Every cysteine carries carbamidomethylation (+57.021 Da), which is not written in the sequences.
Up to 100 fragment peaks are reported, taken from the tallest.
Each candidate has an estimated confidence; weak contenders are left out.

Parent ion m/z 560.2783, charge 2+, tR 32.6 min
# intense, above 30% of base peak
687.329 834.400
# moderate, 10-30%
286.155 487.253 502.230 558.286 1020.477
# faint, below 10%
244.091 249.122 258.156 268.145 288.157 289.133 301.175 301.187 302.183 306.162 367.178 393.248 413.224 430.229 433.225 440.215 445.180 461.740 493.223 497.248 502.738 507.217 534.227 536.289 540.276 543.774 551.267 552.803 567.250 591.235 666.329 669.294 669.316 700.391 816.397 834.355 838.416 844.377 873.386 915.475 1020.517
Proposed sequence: VWFEAGEGPK
Probability correct: 99%
Close rivals: n/a
PTMs: none
Elemental formula: C53H74N12O15
Theoretical neutral mass: 1118.5397 Da
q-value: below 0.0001
Protein's organism: Caulobacter vibrioides
Stretches of unproven order: G8-K10
Peak annotations: 244.091: internal GEG, 258.156: a2+, 268.145: b2-H2O+, 286.155: b2+, 301.187: y3+, 430.229: y4+, 433.225: b3+, 487.253: y5+, 502.230: y9-NH3++, 540.276: y6-H2O+, 551.267: precursor-H2O++, 558.286: y6+, 669.316: y7-H2O+, 687.329: y7+, 816.397: y8-H2O+, 834.400: y8+, 1020.477: y9+

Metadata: Species sampled: Caulobacter vibrioides NA1000. Recorded for this sample: strain: NA1000; material: whole cells. enzyme=trypsin. The peptides were measured on timsTOF Pro.